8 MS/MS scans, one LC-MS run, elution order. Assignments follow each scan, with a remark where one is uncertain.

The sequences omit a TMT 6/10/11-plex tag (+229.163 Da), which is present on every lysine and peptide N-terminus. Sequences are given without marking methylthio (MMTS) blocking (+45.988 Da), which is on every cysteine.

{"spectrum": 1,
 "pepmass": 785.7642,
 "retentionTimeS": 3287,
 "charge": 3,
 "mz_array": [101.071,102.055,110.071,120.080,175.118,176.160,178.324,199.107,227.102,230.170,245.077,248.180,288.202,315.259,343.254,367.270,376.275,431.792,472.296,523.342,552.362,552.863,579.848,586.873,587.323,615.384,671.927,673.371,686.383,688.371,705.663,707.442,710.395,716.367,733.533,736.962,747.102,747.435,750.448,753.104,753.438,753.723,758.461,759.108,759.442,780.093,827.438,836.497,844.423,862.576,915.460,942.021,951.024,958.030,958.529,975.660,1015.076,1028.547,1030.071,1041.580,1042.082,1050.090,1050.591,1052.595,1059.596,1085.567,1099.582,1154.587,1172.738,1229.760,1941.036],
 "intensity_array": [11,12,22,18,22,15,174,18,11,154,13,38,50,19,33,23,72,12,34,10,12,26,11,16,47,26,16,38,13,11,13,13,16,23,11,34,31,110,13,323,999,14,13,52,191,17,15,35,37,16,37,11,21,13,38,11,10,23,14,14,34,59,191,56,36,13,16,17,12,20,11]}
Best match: IEDEQALGS[+79.9663]QLQ[+0.9840]KK
Match probability: 90%
Formula: C91[13C]12H175N21[15N]3O35P
Monoisotopic mass: 2354.2703 Da
Error: +0.2 ppm
Explained intensity: 33%
Peak assignments:
immonium Q: 101.071
immonium E: 102.055
tag ion: 230.170
a1: 315.259
b1: 343.254
y2(2+): 367.270
y1: 376.275
y3(2+): 431.792
b2: 472.296
y5(2+): 552.362
y6-H3PO4(2+): 586.873
b3: 587.323
y7-H3PO4(2+): 615.384
y8-H3PO4(2+): 671.927
a4: 688.371
y9-H3PO4(2+): 707.442
b4: 716.367
y2: 733.533
y9-H2O(2+): 747.435
p-H3PO4(3+): 753.104
p-NH3(3+): 780.093
b5: 844.423
y3: 862.576
b6: 915.460
y13-H3PO4(2+): 958.030
y4: 975.660
b7: 1028.547
b8: 1085.567
b9-H3PO4: 1154.587
y6-H3PO4: 1172.738
y7-H3PO4: 1229.760

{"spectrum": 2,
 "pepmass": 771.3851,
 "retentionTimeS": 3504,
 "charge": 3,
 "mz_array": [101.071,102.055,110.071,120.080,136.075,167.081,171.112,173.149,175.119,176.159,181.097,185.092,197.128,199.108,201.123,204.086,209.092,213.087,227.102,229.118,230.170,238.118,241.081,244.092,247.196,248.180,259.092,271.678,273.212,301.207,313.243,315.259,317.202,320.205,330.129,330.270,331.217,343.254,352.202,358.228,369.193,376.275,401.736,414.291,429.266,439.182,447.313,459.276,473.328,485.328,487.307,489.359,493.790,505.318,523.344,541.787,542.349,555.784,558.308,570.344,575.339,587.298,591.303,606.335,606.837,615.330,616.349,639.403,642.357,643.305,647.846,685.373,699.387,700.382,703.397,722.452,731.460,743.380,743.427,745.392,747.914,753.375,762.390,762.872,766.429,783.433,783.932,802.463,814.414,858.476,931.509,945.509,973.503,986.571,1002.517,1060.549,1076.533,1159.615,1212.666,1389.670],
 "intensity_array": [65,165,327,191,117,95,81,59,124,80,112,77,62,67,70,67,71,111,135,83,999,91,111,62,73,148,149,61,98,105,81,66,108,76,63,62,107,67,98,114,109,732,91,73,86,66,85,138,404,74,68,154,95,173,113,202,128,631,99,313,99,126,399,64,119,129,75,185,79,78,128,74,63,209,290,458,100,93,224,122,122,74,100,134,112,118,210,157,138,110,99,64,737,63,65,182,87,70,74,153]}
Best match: TPFQVEEVDDVSPS[+79.9663]PK
Match probability: 99%
Formula: C94[13C]8H161N20[15N]2O36P
Monoisotopic mass: 2311.1391 Da
Error: -2.4 ppm
Explained intensity: 29%
Peak assignments:
immonium Q: 101.071
immonium E: 102.055
immonium F: 120.080
tag ion: 230.170
y3-H3PO4(2+): 271.678
y4-H3PO4(2+): 320.205
int(VDD): 330.129
b1: 331.217
y4(2+): 369.193
y1: 376.275
y2: 473.328
y3-H3PO4: 542.349
b3: 575.339
y4-H3PO4: 639.403
b4: 703.397
b5: 802.463
b6: 931.509
b7: 1060.549
b8: 1159.615
b10: 1389.670

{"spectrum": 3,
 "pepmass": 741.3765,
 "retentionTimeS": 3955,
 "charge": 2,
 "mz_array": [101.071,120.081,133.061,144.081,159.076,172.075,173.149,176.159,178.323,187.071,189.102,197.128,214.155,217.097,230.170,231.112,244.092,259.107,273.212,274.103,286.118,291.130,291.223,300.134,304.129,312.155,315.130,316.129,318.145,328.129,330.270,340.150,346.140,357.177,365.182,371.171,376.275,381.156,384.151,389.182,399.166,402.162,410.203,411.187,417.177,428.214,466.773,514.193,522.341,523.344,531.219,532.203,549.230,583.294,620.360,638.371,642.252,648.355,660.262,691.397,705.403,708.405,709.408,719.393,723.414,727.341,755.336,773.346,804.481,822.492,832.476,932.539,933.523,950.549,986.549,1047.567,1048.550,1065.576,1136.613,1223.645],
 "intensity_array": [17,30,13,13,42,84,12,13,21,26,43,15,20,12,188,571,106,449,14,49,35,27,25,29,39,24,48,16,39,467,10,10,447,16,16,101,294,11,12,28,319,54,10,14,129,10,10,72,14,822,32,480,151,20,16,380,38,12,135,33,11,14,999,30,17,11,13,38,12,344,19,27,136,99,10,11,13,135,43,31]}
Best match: DGPPLLENAH[+15.9949]SS
Match probability: 40%
Competing matches: something unlisted (60%)
Peak assignments:
tag ion: 230.170
int(EN): 244.092
int(ENA): 315.130
y3-H2O: 328.129
y3: 346.140
int(LEN): 357.177
y4-H2O: 399.166
y4: 417.177
int(LENA): 428.214
y5-NH3: 514.193
y5: 531.219
y6-H2O: 642.252
y6: 660.262
b5-H2O: 691.397
b5: 709.408
y7-H2O: 755.336
y7: 773.346
b6-H2O: 804.481
b6: 822.492
b7-H2O: 933.523
b8-H2O: 1047.567
b8-NH3: 1048.550
b8: 1065.576
b9: 1136.613

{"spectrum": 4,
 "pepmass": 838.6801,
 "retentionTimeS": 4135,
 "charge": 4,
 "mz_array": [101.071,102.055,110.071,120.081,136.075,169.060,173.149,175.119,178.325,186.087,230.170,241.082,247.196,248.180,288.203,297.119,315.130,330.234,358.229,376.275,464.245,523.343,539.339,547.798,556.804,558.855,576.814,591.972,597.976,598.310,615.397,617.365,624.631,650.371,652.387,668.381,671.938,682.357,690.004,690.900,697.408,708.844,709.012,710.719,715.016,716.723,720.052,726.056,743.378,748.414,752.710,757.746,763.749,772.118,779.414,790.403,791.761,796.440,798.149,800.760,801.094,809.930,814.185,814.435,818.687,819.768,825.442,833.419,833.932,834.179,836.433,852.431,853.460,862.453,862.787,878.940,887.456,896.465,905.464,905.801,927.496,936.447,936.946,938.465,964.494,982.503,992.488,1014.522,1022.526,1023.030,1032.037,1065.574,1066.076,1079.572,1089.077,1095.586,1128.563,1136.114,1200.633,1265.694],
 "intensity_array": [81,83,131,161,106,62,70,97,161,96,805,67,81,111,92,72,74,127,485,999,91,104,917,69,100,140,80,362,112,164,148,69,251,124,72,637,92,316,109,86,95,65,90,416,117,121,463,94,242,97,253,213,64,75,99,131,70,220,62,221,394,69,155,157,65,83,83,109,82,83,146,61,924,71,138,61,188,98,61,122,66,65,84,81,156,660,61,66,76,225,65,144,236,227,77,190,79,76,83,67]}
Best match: QPIETERS[+79.9663]KCDITGLIEGQEYK via the M+1 peak
Match probability: 85%
Competing matches: QPIET[+79.9663]ERSKCDITGLIEGQEYK via the M+1 peak (15%)
Positional isomers that this scan does not fully resolve.
Formula: C133[13C]12H240N32[15N]3O48PS2
Monoisotopic mass: 3349.6908 Da
Explained intensity: 55%
Peak assignments for the first candidate:
immonium Q: 101.071
immonium E: 102.055
immonium Y: 136.075
int(GQ): 186.087
tag ion: 230.170
int(EGQ-H2O): 297.119
int(EGQ): 315.130
a1: 330.234
b1: 358.229
y1: 376.275
y2: 539.339
b8-H3PO4(2+): 576.814
b11(3+): 624.631
y3-H2O: 650.371
y3: 668.381
b4: 697.408
b14(3+): 715.016
b15(3+): 752.710
y4-NH3: 779.414
b16(3+): 790.403
y4: 796.440
b17(3+): 833.419
p-H2O(4+): 833.932
p-NH3(4+): 834.179
y5-NH3: 836.433
b18(3+): 852.431
y5: 853.460
b11-H3PO4(2+): 887.456
b6: 927.496
b11(2+): 936.447
b11(2+) isotope: 936.946
y6-H2O: 964.494
y6: 982.503
b21(3+): 992.488
b14-H3PO4(2+): 1023.030
b15-H3PO4(2+): 1079.572
y7: 1095.586
b15(2+): 1128.563
b16-H3PO4(2+): 1136.114
b17-H3PO4(2+): 1200.633
y9: 1265.694

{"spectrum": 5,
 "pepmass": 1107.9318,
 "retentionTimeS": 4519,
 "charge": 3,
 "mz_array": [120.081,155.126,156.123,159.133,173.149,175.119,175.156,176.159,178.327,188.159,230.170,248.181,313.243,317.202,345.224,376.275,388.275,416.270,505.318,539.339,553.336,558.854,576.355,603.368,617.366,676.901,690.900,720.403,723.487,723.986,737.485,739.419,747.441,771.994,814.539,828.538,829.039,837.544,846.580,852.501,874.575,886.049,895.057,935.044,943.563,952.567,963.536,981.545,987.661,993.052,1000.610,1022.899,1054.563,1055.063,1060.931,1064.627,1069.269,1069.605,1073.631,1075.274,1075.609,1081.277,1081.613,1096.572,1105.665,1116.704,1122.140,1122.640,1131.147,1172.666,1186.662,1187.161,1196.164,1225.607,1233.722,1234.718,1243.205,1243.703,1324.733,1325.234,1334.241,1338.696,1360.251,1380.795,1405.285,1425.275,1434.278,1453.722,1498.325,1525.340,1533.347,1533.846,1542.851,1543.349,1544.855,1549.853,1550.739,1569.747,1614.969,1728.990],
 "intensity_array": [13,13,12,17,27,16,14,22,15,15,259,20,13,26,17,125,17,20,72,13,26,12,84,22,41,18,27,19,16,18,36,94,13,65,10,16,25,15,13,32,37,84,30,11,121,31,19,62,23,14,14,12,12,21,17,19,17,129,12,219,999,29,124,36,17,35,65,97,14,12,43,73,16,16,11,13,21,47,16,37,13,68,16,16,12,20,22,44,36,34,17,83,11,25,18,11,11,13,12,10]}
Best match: SVTKLEKS[+79.9663]IDDLEDELYAQK via the M+1 peak
Match probability: 95%
Competing matches: SVTKLEKSIDDLEDELY[+79.9663]AQ[+0.9840]K (5%)
Formula: C133[13C]16H247N28[15N]4O49P
Monoisotopic mass: 3319.7975 Da
Explained intensity: 31%
Peak assignments for the first candidate:
tag ion: 230.170
b1: 317.202
y1: 376.275
a2: 388.275
b2: 416.270
b6(2+): 558.854
b7(2+): 737.485
b8-H3PO4(2+): 771.994
b9-H3PO4(2+): 828.538
b9-H3PO4(2+) isotope: 829.039
a4: 846.580
b4: 874.575
b10-H3PO4(2+): 886.049
b10(2+): 935.044
b11-H3PO4(2+): 943.563
y6-NH3: 963.536
b5: 987.661
b13-H3PO4(2+): 1064.627
b6: 1116.704
b14-H3PO4(2+): 1122.140
b14-H3PO4(2+) isotope: 1122.640
b15-H3PO4(2+): 1186.662
b15-H3PO4(2+) isotope: 1187.161
b16-H3PO4(2+): 1243.205
b16-H3PO4(2+) isotope: 1243.703
b17-H3PO4(2+): 1324.733
b17-H3PO4(2+) isotope: 1325.234
b18-H3PO4(2+): 1360.251
y11-NH3: 1550.739

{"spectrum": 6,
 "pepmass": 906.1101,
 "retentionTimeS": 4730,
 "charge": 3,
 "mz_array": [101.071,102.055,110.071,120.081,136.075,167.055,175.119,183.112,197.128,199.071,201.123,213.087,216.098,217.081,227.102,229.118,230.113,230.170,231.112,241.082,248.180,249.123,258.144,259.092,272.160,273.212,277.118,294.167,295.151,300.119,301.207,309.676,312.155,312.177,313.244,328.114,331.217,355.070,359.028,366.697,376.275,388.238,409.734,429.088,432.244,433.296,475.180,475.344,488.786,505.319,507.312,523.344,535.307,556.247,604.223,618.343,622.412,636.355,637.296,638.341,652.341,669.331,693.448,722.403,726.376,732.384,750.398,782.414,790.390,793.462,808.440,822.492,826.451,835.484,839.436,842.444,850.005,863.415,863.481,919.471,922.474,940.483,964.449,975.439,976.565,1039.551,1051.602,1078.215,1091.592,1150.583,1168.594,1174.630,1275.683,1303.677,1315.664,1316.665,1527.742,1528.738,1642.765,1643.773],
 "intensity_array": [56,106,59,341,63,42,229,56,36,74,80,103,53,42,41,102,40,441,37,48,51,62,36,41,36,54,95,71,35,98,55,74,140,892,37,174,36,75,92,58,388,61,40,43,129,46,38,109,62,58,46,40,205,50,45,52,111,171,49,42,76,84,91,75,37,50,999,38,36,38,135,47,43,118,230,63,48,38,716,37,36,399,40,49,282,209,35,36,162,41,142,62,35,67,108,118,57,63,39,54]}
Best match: ASFTNIIDT[+79.9663]Q[+0.9840]FEVTGLLEDHR
Match probability: 85%
Competing matches: something unlisted (15%)
Formula: C114[13C]4H184N28[15N]O42P
Monoisotopic mass: 2715.2996 Da
Error: +3.3 ppm
Explained intensity: 69%
Peak assignments:
immonium E: 102.055
immonium H: 110.071
immonium F: 120.081
y1: 175.119
int(VT-H2O): 183.112
int(VT): 201.123
int(TN): 216.098
int(ID): 229.118
tag ion: 230.170
int(FT-H2O): 231.112
int(FT): 249.123
int(VTG): 258.144
int(TGL): 272.160
a1: 273.212
int(Q[+0.9840]F): 277.118
y2-H2O: 294.167
y2-NH3: 295.151
b1: 301.207
y2: 312.177
b2: 388.238
a3: 507.312
b3: 535.307
y4: 556.247
b4-H2O: 618.343
b4: 636.355
y5: 669.331
a5: 722.403
b5-H2O: 732.384
b5: 750.398
y6: 782.414
a6: 835.484
y7: 839.436
b6: 863.481
y8-H2O: 922.474
y8: 940.483
y16-NH3(2+): 975.439
b7: 976.565
y9: 1039.551
b8: 1091.592
y10-H2O: 1150.583
y10: 1168.594
b9-H3PO4: 1174.630
b10-H3PO4: 1303.677
y11: 1315.664
y11 isotope: 1316.665
y13-H3PO4: 1527.742
y13-H3PO4 isotope: 1528.738
y14-H3PO4: 1642.765
y14-H3PO4 isotope: 1643.773

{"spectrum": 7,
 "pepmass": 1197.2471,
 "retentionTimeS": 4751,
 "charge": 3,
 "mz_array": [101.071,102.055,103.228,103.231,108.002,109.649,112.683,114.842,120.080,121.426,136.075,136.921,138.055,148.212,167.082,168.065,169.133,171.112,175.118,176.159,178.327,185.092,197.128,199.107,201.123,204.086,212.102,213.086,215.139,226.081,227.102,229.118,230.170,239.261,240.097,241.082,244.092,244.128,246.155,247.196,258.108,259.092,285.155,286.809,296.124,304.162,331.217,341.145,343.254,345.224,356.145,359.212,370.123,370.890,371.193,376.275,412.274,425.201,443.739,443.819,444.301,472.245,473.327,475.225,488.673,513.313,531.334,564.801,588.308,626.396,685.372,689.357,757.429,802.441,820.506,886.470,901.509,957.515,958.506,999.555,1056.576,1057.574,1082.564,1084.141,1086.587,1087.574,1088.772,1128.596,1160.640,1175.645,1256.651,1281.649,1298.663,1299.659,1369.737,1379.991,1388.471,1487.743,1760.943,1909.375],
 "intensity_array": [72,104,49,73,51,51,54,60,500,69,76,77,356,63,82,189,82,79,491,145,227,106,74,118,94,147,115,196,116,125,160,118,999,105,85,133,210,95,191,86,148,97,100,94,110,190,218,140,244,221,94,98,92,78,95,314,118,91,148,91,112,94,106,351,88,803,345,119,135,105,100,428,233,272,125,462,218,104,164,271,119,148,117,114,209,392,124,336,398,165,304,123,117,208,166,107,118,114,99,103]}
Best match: TLSPEELEQLDCELQEMDPENMLLPAGLR via the M+1 peak
Match probability: 85%
Competing matches: something unlisted (15%)
Formula: C149[13C]4H251N36[15N]O53S4
Monoisotopic mass: 3587.7070 Da
Explained intensity: 32%
Peak assignments:
immonium Q: 101.071
immonium E: 102.055
y1: 175.118
tag ion: 230.170
b1: 331.217
int(PEN): 341.145
y3: 345.224
int(PEE): 356.145
int(LEQ): 371.193
b2: 444.301
y5: 513.313
b3: 531.334
y6: 626.396
b5: 757.429
b6: 886.470
b7: 999.555
b8: 1128.596
b9: 1256.651
b10: 1369.737

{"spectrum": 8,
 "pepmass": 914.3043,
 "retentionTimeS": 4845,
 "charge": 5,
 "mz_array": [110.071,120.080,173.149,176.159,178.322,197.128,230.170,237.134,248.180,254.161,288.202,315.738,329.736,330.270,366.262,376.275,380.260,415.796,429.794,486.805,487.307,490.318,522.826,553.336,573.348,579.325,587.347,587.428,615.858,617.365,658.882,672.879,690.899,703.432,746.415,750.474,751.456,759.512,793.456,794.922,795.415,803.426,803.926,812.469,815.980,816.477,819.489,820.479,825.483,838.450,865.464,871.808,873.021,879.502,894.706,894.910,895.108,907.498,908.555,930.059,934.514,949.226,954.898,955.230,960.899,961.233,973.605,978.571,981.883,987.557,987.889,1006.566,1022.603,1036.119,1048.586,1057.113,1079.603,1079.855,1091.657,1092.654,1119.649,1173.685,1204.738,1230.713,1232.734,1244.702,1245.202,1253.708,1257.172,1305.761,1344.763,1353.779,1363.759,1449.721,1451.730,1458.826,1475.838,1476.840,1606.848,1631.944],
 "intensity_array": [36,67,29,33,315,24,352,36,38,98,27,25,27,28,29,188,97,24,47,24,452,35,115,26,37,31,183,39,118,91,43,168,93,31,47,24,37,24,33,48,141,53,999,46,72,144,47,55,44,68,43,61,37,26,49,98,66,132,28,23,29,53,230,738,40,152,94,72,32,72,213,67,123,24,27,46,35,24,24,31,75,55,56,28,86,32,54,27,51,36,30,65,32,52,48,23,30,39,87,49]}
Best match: KATVDAEGNFDPRPVETLNVIIPEKLDS[+79.9663]FINK via the M+1 peak
Match probability: 98%
Formula: C192[13C]16H338N45[15N]4O62P
Monoisotopic mass: 4565.4958 Da
Explained intensity: 51%
Peak assignments:
immonium F: 120.080
int(PV): 197.128
tag ion: 230.170
int(PR): 254.161
b2(2+): 329.736
y1: 376.275
b3(2+): 380.260
b4(2+): 429.794
b5(2+): 487.307
y2: 490.318
b6(2+): 522.826
int(PRPVE): 579.325
b7(2+): 587.347
b1: 587.428
b8(2+): 615.858
b9(2+): 672.879
b10(2+): 746.415
y4: 750.474
b3: 759.512
b11-H2O(2+): 794.922
b11-NH3(2+): 795.415
b11(2+): 803.926
int(PEKLD): 812.469
y10-H3PO4(2+): 815.980
y10-H3PO4(2+) isotope: 816.477
y5-H3PO4: 819.489
b19(3+): 838.450
y6-H3PO4: 934.514
b5: 973.605
y21(3+): 987.557
y21(3+) isotope: 987.889
b7: 1173.685
b8: 1230.713
b19(2+): 1257.172
b11: 1606.848

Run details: The sample was sourced from Mus musculus. Tissue proteins extracted, trypsin digested, TMT 10-plex labeled and pooled; acetyl-lysine immunoaffinity enrichment, then TiO2 phosphopeptide enrichment of flow-through; 2D nanoLC-MS/MS on Dionex UltiMate 3000 with Orbitrap Fusion Lumos, MS2 quantification. Experimental condition: strain: C57BL/6J; material: quadriceps muscle; extract: TiO2 phosphopeptide enrichment (acetyl-lysine flow-through); sex: female; mixed groups: young, aged, aged + Corylin, pooled reference. The digesting enzyme was trypsin. MS used: Orbitrap Fusion Lumos.